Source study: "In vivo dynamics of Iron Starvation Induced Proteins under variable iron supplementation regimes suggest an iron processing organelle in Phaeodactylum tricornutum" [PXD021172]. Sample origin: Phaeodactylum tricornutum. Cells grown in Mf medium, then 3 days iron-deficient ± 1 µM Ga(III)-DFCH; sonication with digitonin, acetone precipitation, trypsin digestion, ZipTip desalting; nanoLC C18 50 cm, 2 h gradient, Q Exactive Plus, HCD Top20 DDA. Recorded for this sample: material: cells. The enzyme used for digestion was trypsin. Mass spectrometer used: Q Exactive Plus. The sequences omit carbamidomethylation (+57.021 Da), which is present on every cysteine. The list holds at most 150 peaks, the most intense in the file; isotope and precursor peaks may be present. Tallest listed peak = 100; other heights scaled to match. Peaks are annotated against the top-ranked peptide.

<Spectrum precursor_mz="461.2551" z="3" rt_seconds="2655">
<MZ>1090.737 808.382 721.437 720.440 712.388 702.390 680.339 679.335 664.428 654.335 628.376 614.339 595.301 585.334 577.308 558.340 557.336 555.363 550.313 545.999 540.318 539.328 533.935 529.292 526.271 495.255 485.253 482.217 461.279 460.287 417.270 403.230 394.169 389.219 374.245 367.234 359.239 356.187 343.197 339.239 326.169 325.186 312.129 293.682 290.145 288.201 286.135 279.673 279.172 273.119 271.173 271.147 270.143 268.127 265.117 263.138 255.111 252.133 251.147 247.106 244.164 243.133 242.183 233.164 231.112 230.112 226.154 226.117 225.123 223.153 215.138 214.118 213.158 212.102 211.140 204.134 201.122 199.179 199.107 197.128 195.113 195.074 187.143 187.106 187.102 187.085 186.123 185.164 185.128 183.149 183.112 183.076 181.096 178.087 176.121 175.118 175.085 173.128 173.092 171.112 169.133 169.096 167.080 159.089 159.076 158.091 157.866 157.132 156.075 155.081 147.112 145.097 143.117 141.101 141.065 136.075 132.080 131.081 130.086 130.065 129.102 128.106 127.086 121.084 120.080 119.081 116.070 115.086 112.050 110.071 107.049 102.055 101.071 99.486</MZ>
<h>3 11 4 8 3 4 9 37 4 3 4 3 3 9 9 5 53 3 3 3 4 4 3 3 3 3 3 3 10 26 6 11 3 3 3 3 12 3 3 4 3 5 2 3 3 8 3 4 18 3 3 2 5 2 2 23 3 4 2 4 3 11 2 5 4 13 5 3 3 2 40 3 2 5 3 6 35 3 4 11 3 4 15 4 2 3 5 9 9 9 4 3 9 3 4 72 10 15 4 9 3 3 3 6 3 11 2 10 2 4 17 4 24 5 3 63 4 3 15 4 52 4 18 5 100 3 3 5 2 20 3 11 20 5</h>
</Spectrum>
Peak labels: y1 +R at 175.118 | y2 +I at 288.201 | y3 +A at 359.239 | y5 +PT at 557.336 | y5^2 at 279.172 | y6 +A at 628.376 | b2 +IT at 215.138 | b3 +Q at 343.197 | y1-NH3 at 158.091 | y2-NH3 at 271.173 | y5-H2O at 539.328 | y5-NH3 at 540.318 | y7-NH3 at 712.388 | b2-H2O at 197.128 | b3-H2O at 325.186 | b3-NH3 at 326.169 | b7-NH3 at 808.382 | a2 at 187.143 | AP-CO internal at 141.101 | TA-CO internal at 145.097 | TA-H2O internal at 155.081 | AI-CO internal at 157.132 | AP internal at 169.096 | PT-CO internal at 171.112 | TA internal at 173.092 | PT-H2O internal at 181.096 | AI internal at 185.128 | PT internal at 199.107 | TQ-H2O internal at 212.102 | TQ internal at 230.112 | YT-H2O internal at 247.106 | TAP-H2O internal at 252.133 | YT internal at 265.117 | TAP internal at 270.143 | imm(Q) at 101.071 | imm(F) at 120.080 | imm(Y) at 136.075 | imm(F) iso1 at 121.084 | y1 iso1 at 176.121 | y5^2 iso1 at 279.673 | y5 iso1 at 558.340
What it could be:
1. ITQFYTAPTAIR: 99%
Calculated monoisotopic mass: 1380.7402 Da | Error: +2.4 ppm | Explained intensity: 48% | Bond coverage: 7 of 11 | Observed mass: 1380.743 Da | Residues the ladder does not order: I1-T2, F4-T6, P8-T9